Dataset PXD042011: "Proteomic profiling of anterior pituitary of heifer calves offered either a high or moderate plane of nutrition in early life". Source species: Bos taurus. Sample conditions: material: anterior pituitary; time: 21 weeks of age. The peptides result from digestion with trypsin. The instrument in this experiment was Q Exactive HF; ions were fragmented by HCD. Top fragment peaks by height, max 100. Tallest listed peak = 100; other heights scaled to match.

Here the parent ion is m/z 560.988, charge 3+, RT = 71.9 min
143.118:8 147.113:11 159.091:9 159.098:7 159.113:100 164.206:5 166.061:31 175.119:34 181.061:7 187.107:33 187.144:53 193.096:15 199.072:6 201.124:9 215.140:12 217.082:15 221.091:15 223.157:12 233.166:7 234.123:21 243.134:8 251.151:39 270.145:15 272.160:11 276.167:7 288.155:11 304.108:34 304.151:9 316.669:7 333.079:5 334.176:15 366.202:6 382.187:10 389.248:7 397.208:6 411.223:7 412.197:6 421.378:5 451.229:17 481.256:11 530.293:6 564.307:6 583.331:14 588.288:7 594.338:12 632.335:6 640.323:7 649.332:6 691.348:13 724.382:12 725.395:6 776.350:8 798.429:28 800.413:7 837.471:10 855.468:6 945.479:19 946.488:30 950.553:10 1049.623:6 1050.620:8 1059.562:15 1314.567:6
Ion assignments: 147.113 [y1 +K], 411.223 [y3 +TY], 724.382 [y6 +ALE], 837.471 [y7 +I], 950.553 [y8 +L], 1049.623 [y9 +V], 251.151 [b2 +IH], 632.335 [b5 +PFH], 316.669 [b5²⁺], 366.202 [b6²⁺ +V], 223.157 [a2], 1050.620 [y9 13C]
Best candidate: IHPFHVLIALETYK
How sure: strong
Modified residues: none; Molecular formula: C82H125N19O19; Calculated monoisotopic mass: 1679.9399 Da; Matched intensity: 15%; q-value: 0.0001; Neutral mass: 1679.942 Da; Residues the ladder does not order: I1-H2, P3-H5, A9-E11, T12-Y13